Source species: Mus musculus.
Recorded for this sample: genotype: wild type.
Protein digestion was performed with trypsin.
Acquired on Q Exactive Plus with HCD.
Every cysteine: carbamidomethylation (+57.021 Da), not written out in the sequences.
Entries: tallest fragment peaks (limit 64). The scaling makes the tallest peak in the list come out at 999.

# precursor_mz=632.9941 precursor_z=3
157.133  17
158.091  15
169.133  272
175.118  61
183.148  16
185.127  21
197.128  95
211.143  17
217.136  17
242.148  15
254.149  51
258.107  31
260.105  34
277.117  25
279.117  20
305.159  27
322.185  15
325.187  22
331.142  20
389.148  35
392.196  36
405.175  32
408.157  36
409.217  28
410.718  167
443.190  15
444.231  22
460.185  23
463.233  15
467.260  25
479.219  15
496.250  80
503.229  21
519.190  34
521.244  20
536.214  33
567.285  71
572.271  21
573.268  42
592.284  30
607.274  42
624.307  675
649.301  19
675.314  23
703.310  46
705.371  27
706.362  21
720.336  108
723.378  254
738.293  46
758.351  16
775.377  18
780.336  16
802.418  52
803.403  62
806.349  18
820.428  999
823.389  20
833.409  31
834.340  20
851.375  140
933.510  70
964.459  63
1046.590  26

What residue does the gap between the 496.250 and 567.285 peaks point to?
Delta = 71.035; match: alanine (A) (residue mass 71.037).

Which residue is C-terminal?
The residue is arginine (R).

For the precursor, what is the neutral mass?
1895.960 Da, i.e. (m/z − 1.00728) × 3.

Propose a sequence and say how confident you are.
- LAMQEFMILPVGASSFR, probability 0.99

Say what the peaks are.
y8 (820.428); y6 (624.307); PV-CO internal (169.133); y7 (723.378); y8(2+) (410.718); b7 (851.375); b6 (720.336); PV internal (197.128); y4 (496.250); y5 (567.285); y9 (933.510); b8 (964.459); y8-NH3 (803.403); y1 (175.118); y8-H2O (802.418); PVG internal (254.149); b6-NH3 (703.310); b5 (573.268); FMI internal (392.196); EFM internal (408.157); MQE internal (389.148); MQ internal (260.105); MQEF internal (536.214); QEF internal (405.175); QE internal (258.107); y3 (409.217); y7-H2O (705.371); y2-NH3 (305.159); y10 (1046.590); y9(2+) (467.260); EF internal (277.117); AMQE internal (460.185); PVGA internal (325.187); b2 (185.127); EFMI internal (521.244); FM internal (279.117); AMQ internal (331.142); LP internal (211.143); a2 (157.133); LP-CO internal (183.148); y4-NH3 (479.219); y1-NH3 (158.091); y2 (322.185)

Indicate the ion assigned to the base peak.
Ion y8 is the peak at m/z 820.428: the last 8 residues (PVGASSFR), charge 1+.

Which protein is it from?
Alpha-enolase (Eno1, P17182), residues 163 to 179 (other genes whose proteins hold it: 1).